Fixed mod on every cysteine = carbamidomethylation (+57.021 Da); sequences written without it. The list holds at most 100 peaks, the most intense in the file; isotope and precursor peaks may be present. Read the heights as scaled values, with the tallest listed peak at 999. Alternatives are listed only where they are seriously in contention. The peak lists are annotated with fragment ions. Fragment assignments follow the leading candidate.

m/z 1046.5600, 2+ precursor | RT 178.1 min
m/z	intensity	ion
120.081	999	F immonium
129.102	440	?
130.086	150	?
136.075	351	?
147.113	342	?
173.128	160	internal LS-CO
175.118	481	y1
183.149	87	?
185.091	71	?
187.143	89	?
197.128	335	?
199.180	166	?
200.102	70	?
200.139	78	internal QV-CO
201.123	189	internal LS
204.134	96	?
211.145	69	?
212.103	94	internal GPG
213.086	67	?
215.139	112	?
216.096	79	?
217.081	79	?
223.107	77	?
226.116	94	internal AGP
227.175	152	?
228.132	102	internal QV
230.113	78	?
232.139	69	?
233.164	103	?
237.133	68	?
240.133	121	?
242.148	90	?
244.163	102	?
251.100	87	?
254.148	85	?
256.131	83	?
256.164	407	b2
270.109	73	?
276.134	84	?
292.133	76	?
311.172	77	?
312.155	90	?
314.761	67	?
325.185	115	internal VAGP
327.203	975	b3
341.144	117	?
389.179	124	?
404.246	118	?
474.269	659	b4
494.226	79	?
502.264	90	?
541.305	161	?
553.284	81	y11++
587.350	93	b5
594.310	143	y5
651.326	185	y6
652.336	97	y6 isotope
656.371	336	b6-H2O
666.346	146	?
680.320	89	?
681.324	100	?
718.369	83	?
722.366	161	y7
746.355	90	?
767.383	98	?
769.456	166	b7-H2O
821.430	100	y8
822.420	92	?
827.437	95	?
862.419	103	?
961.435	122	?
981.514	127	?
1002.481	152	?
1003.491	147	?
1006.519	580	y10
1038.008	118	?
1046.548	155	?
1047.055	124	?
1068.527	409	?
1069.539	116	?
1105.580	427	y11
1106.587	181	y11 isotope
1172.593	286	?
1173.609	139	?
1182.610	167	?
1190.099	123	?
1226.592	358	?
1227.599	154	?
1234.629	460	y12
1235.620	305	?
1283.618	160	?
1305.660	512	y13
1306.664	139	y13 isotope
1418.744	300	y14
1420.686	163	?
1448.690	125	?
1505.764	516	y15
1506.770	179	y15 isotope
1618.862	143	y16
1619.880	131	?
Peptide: [Carbamyl]-VLAFLSLAEVGQVAGPGHQR, probability 99%
Elemental formula: C93H150N28O27 | Share of listed intensity explained: 49% | Source protein: Cullin-associated NEDD8-dissociated protein 2 (CAND2, O75155) | Taxon: Homo sapiens | Stretches of unproven order: V1-L2, G11-Q12, P16-Q19

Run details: Sample from Homo sapiens. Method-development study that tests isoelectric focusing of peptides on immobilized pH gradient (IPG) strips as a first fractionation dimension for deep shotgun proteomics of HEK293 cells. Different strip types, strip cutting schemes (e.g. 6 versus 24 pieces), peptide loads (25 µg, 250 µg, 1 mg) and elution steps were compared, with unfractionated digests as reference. Conditions of this sample: run type: fraction series; strain: HEK293; material: cells; dose: 1 mg peptide; fraction: 03. Enzyme: trypsin. How were the ions fragmented? By HCD.